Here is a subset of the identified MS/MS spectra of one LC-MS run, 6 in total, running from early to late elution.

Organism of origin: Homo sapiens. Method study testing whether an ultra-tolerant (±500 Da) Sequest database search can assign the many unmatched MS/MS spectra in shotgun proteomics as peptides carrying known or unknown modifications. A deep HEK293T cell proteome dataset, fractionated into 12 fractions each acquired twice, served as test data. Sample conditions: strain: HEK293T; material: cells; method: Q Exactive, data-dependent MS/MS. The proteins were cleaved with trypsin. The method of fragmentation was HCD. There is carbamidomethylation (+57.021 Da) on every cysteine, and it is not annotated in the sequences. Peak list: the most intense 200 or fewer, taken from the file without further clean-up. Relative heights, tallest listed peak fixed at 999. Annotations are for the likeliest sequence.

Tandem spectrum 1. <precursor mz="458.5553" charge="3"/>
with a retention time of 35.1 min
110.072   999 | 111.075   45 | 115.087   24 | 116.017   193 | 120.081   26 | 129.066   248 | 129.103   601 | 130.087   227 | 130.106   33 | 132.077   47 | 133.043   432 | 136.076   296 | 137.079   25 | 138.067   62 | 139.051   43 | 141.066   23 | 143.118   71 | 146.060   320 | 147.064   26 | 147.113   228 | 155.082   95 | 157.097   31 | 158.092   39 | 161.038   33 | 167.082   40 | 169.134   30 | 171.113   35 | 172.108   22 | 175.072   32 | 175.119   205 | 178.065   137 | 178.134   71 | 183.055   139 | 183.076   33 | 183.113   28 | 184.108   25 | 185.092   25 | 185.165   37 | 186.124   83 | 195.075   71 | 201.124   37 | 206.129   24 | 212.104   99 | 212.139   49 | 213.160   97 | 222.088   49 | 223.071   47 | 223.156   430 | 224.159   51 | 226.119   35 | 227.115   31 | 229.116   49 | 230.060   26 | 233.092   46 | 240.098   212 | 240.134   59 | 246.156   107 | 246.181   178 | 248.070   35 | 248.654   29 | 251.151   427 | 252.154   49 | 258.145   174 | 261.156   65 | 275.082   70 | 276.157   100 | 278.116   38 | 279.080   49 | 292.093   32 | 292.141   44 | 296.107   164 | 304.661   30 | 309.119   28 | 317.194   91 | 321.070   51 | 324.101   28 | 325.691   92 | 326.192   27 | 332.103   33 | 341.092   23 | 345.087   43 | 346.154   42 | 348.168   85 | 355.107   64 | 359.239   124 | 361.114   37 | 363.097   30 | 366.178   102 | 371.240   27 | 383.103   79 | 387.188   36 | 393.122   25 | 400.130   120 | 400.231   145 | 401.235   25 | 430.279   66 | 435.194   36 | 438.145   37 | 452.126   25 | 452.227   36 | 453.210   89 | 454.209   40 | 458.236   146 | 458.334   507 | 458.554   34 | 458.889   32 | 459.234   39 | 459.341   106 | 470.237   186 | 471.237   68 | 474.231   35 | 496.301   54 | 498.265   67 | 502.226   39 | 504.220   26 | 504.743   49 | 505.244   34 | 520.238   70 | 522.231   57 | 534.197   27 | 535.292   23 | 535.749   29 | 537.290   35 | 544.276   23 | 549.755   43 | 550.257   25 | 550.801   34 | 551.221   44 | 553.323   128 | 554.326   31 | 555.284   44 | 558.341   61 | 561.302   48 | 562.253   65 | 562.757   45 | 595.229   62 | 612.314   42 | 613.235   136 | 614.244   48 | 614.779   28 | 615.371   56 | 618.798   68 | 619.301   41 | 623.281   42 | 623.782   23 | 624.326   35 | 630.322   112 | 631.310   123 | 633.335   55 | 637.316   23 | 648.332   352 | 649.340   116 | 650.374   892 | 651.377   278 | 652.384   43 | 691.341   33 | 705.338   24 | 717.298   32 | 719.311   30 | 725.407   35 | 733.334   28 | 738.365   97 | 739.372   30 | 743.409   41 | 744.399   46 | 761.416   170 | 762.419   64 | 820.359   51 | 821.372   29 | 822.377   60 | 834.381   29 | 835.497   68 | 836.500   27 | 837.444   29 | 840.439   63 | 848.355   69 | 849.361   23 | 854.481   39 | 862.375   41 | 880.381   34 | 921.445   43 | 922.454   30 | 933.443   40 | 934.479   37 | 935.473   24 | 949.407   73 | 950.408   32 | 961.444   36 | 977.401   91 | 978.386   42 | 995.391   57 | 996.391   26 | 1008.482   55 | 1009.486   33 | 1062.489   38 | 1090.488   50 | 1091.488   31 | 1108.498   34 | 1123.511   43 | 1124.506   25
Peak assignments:
147.113	y1
276.157	y2
561.302	y4
648.332	y5
761.416	y6
921.445	y7
1008.482	y8
504.743	y8^2
1123.511	y9
562.253	y9^2
618.798	y10^2
251.151	b2
366.178	b3
453.210	b4
613.235	b5
549.755	b9^2
129.103	y1-H2O
130.087	y1-NH3
258.145	y2-H2O
387.188	y3-H2O
544.276	y4-NH3
630.322	y5-H2O
631.310	y5-NH3
743.409	y6-H2O
348.168	b3-H2O
595.229	b5-H2O
223.156	a2
458.554	p^3
345.087	int(DSC-H2O)
363.097	int(DSC)
502.226	int(SREE)
110.072	imm H
133.043	imm C(cam)
111.075	imm H isotope
130.106	y1-H2O isotope
224.159	a2 isotope
252.154	b2 isotope
458.889	p^3 isotope
505.244	y8^2 isotope
550.257	b9^2 isotope
562.757	y9^2 isotope
614.244	b5 isotope
619.301	y10^2 isotope
649.340	y5 isotope
762.419	y6 isotope
922.454	y7 isotope
1009.486	y8 isotope
1124.506	y9 isotope
Peptide candidates: {"HLDSCLSREEK": 0.99}
PTMs: only the fixed ones | Error: +2.6 ppm | Source protein: E3 ubiquitin-protein ligase RAD18 (RAD18, Q9NS91) | Residues: 219-229 | Species: Homo sapiens

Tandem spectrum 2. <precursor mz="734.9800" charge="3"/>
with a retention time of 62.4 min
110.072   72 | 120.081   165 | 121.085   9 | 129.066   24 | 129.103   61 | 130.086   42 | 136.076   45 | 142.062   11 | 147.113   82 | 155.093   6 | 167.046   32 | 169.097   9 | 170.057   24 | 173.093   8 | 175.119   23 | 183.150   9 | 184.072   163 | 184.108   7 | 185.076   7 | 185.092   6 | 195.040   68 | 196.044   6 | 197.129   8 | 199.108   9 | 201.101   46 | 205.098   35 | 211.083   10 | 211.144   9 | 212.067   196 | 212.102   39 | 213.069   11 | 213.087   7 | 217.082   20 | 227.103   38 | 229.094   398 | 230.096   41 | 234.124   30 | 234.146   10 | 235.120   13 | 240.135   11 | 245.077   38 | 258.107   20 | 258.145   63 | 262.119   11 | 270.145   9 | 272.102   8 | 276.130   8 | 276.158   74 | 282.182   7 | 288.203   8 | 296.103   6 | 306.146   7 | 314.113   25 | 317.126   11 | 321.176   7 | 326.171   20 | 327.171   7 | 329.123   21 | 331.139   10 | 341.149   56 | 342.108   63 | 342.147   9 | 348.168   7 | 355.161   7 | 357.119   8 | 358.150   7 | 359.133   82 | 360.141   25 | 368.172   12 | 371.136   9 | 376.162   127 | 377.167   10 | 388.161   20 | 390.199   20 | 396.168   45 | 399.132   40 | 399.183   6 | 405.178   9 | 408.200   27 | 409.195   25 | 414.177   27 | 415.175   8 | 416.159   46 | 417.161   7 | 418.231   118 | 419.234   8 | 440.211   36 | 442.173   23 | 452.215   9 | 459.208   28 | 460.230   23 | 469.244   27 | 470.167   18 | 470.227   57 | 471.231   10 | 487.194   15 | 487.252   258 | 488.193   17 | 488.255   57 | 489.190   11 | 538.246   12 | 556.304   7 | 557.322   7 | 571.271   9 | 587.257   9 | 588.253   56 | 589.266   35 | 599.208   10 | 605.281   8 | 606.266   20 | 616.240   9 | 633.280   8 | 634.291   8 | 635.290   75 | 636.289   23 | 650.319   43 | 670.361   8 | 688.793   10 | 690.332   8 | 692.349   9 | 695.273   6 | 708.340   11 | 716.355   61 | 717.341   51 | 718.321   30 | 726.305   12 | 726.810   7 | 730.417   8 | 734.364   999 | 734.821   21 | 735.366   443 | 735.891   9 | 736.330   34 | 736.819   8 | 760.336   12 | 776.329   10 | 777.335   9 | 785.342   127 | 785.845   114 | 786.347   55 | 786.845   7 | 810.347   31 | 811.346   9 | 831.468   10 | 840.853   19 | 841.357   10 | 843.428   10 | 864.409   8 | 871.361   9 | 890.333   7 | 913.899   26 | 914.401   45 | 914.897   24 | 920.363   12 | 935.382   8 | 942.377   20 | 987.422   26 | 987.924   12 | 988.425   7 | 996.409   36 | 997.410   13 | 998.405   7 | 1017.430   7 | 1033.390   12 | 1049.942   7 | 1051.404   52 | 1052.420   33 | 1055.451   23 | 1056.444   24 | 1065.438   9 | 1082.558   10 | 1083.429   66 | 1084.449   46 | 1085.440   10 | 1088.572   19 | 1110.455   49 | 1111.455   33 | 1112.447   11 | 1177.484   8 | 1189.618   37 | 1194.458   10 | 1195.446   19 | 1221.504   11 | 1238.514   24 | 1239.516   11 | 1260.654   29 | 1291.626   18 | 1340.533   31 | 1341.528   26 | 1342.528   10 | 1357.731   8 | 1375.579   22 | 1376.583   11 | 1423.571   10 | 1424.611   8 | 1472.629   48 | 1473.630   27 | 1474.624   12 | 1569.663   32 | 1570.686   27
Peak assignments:
147.113	y1
276.158	y2
390.199	y3
487.252	y4
650.319	y5
810.347	y6
996.409	y8
1110.455	y9
1238.514	y10
1375.579	y11
1472.629	y12
736.819	y12^2
1569.663	y13
785.342	y13^2
913.899	y16^2
987.422	y17^2
229.094	b2
376.162	b3
129.103	y1-H2O
130.086	y1-NH3
258.145	y2-H2O
469.244	y4-H2O
470.227	y4-NH3
776.329	y13-H2O^2
840.853	y14-H2O^2
211.083	b2-H2O
212.067	b2-NH3
358.150	b3-H2O
359.133	b3-NH3
415.175	b4-H2O
416.159	b4-NH3
487.194	b5-NH3
616.240	b6-NH3
201.101	a2
348.168	a3
129.066	int(GA)
184.108	int(PN-CO)
199.108	int(EP-CO)
205.098	int(FG)
212.102	int(PN)
227.103	int(EP)
234.124	int(NF-CO)
235.120	int(PH)
258.107	int(GAE)
262.119	int(NF)
341.149	int(PNE)
355.161	int(GAEP)
405.178	int(FGAE)
460.230	int(PPHQ)
110.072	imm H
120.081	imm F
136.076	imm Y
121.085	imm F isotope
213.069	b2-NH3 isotope
230.096	b2 isotope
377.167	b3 isotope
417.161	b4-NH3 isotope
471.231	y4-NH3 isotope
488.255	y4 isotope
785.845	y13^2 isotope
786.347	y13^2 2nd isotope
786.845	y13^2 3rd isotope
811.346	y6 isotope
841.357	y14-H2O^2 isotope
914.401	y16^2 isotope
914.897	y16^2 2nd isotope
987.924	y17^2 isotope
988.425	y17^2 2nd isotope
997.410	y8 isotope
998.405	y8 2nd isotope
1111.455	y9 isotope
1239.516	y10 isotope
1376.583	y11 isotope
1473.630	y12 isotope
1474.624	y12 2nd isotope
Peptide candidates: {"NNFGAEPPHQNGECYPNEK isolated at M+1": 0.90}
PTMs: only the fixed ones | Source protein: Heat shock protein 105 kDa (HSPH1, Q92598) | Residues: 832-850 | Species: Homo sapiens

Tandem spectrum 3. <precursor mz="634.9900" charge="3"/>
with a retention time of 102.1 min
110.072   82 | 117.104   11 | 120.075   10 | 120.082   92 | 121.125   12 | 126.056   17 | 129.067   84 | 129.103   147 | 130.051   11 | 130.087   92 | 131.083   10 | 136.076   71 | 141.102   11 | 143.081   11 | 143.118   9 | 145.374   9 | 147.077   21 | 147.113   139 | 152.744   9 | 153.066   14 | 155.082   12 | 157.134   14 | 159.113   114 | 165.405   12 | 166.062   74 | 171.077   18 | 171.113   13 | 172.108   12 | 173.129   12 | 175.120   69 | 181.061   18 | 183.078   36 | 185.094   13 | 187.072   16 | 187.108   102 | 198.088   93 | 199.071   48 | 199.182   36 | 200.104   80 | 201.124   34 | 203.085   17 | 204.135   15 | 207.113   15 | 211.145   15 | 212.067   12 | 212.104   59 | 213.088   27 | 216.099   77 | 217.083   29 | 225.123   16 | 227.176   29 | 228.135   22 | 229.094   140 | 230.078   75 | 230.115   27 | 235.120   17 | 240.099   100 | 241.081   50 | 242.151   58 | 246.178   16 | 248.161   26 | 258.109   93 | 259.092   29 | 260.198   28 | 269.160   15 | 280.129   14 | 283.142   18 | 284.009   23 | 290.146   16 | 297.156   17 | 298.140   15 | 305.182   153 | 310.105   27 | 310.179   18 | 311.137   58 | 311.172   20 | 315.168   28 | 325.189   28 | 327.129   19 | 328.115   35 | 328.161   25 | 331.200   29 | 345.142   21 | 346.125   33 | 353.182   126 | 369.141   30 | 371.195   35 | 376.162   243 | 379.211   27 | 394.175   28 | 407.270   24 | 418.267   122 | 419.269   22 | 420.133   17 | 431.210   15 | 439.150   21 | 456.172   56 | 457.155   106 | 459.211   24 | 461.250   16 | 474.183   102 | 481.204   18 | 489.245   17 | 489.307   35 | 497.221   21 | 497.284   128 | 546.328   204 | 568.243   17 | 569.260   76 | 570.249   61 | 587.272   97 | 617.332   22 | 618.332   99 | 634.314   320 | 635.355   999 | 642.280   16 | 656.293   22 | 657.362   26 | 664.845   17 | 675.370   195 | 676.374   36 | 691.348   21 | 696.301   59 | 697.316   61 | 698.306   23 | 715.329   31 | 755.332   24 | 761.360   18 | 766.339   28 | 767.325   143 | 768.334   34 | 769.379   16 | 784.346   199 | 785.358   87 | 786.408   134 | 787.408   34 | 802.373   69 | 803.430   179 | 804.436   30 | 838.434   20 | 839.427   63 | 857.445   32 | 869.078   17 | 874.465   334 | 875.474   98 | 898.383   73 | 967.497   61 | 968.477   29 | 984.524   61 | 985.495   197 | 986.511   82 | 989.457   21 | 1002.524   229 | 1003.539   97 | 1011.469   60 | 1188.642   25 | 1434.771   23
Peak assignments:
147.113	y1
248.161	y2
305.182	y3
418.267	y4
489.307	y5
546.328	y6
675.370	y7
803.430	y8
874.465	y9
1002.524	y10
1188.642	y12
216.099	b2
345.142	b3
474.183	b4
587.272	b5
715.329	b6
802.373	b7
129.103	y1-H2O
130.087	y1-NH3
201.124	y4-NH3^2
657.362	y7-H2O
786.408	y8-NH3
857.445	y9-NH3
984.524	y10-H2O
985.495	y10-NH3
198.088	b2-H2O
199.071	b2-NH3
327.129	b3-H2O
328.115	b3-NH3
456.172	b4-H2O
457.155	b4-NH3
569.260	b5-H2O
570.249	b5-NH3
697.316	b6-H2O
698.306	b6-NH3
784.346	b7-H2O
1011.469	b9-H2O
129.067	int(GA)
143.118	int(LG-CO)
159.113	int(SV-CO)
171.113	int(LG)
172.108	int(QA-CO)
187.072	int(EG)
187.108	int(SV)
200.104	int(QA)
217.083	int(SE)
228.135	int(VQ)
230.115	int(QE-CO)
240.099	int(QE-H2O)
241.081	int(EE-H2O)
242.151	int(LQ)
258.109	int(QE)
259.092	int(EE)
297.156	int(QSV-H2O)
315.168	int(QSV)
328.161	int(QAQ)
346.125	int(SEE)
353.182	int(ELQ-H2O)
371.195	int(ELQ)
459.211	int(SEEL)
419.269	y4 isotope
676.374	y7 isotope
787.408	y8-NH3 isotope
804.436	y8 isotope
875.474	y9 isotope
Peptide candidates: {"QSEELQSVQAQEGALGTK": 0.90}
PTMs: none | Error: +7.9 ppm | Source protein: Centromere protein O (CENPO, Q9BU64) | Residues: 34-51 | Species: Homo sapiens

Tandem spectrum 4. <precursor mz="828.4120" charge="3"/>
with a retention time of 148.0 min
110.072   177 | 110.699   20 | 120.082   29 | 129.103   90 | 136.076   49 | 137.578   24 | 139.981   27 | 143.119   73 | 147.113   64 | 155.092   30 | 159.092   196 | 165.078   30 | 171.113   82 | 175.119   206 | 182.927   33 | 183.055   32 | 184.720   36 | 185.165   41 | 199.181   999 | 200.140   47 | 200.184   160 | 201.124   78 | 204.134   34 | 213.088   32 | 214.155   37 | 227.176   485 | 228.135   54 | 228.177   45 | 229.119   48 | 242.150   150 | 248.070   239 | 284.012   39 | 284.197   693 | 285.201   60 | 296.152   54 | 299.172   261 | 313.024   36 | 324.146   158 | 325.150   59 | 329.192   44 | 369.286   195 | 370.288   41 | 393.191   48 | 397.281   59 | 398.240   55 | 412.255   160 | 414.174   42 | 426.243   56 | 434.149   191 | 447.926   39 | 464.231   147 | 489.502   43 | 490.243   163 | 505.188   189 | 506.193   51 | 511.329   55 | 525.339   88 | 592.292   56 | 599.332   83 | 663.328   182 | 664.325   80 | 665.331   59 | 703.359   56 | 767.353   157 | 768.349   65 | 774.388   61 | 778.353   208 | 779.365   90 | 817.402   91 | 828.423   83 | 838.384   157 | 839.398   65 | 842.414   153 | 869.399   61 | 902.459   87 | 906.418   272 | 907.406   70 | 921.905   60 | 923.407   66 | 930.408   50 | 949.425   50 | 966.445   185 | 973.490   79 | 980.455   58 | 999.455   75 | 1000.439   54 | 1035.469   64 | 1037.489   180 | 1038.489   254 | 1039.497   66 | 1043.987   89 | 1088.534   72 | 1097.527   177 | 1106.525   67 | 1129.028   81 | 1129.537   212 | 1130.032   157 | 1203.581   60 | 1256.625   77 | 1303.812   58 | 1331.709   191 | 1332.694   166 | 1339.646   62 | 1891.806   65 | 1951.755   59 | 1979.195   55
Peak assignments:
175.119	y1
393.191	y3
464.231	y4
592.292	y5
663.328	y6
778.353	y7
906.418	y8
1106.525	y10
930.408	y16^2
1043.987	y18^2
1129.028	y20^2
227.176	b2
284.197	b3
397.281	b4
525.339	b5
329.192	y3-CH4SO
842.414	y8-CH4SO
1088.534	y10-H2O
921.905	y16-NH3^2
1035.469	y18-NH3^2
1037.489	b19-NH3^2
199.181	a2
369.286	a4
143.119	int(LG-CO)
171.113	int(LG)
200.140	int(QV-CO)
201.124	int(SI)
214.155	int(LQ-CO)
228.135	int(QV)
242.150	int(LQ)
248.070	int(CS)
299.172	int(GLQ)
398.240	int(GLQV)
412.255	int(LGLQ)
110.072	imm H
200.184	a2 isotope
228.177	b2 isotope
285.201	b3 isotope
370.288	a4 isotope
664.325	y6 isotope
665.331	y6 2nd isotope
1129.537	y20^2 isotope
1130.032	y20^2 2nd isotope
Peptide candidates: {"ILGLQVQQAEHCSIQDAQAAM[Oxidation]R": 0.99}
PTMs: oxidation on M21 | Error: +3.4 ppm | Source protein: RNA exonuclease 4 (REXO4, Q9GZR2) | Residues: 371-392 | Species: Homo sapiens

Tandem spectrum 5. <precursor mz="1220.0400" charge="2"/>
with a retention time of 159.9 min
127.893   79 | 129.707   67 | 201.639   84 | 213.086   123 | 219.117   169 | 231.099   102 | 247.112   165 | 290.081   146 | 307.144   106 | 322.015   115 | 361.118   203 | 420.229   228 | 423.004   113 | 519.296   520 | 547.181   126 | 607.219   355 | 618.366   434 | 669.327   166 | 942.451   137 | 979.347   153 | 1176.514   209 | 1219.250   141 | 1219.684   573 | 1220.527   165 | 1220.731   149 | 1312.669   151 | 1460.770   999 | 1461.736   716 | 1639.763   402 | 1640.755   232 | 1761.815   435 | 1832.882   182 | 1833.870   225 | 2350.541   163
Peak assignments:
307.144	y2
420.229	y3
519.296	y4
618.366	y5
1761.815	y16
1832.882	y17
247.112	b2
607.219	b5
979.347	b9
219.117	a2
361.118	int(CEA)
1833.870	y17 isotope
Peptide candidates: {"M[Oxidation]VCEAADDAPSSEEEAIVVLCK": 0.90}
PTMs: oxidation on M1 | Error: +0.1 ppm | Source protein: Nucleolar pre-ribosomal-associated protein 1 (URB1, O60287) | Residues: 2241-2262 | Species: Homo sapiens

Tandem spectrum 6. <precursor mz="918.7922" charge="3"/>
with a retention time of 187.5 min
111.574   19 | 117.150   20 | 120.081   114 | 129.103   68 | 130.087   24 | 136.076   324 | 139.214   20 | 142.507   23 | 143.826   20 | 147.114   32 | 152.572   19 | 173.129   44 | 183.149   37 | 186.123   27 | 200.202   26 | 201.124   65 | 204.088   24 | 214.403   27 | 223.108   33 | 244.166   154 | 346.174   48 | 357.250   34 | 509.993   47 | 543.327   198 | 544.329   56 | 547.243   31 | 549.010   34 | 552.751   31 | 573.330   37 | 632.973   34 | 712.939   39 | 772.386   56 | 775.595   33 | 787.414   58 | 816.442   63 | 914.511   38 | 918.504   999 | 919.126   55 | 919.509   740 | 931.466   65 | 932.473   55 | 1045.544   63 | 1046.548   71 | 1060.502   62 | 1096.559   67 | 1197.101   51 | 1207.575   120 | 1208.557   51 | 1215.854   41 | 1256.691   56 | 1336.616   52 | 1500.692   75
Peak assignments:
147.114	y1
244.166	y2
543.327	y6
816.442	y8
931.466	y9
1060.502	y10
1207.575	y11
1336.616	y12
201.124	b2
1045.544	b9
129.103	y1-H2O
130.087	y1-NH3
346.174	b3-H2O
547.243	b5-H2O
173.129	a2
186.123	int(GK)
120.081	imm F
136.076	imm Y
544.329	y6 isotope
932.473	y9 isotope
1046.548	b9 isotope
Peptide candidates: {"ISYSNPVRQPLYEFEDCLGGGKPK": 0.90}
PTMs: only the fixed ones | Error: +2.3 ppm | Source protein: Ubiquitin-like modifier-activating enzyme ATG7 (ATG7, O95352) | Residues: 390-413 | Species: Homo sapiens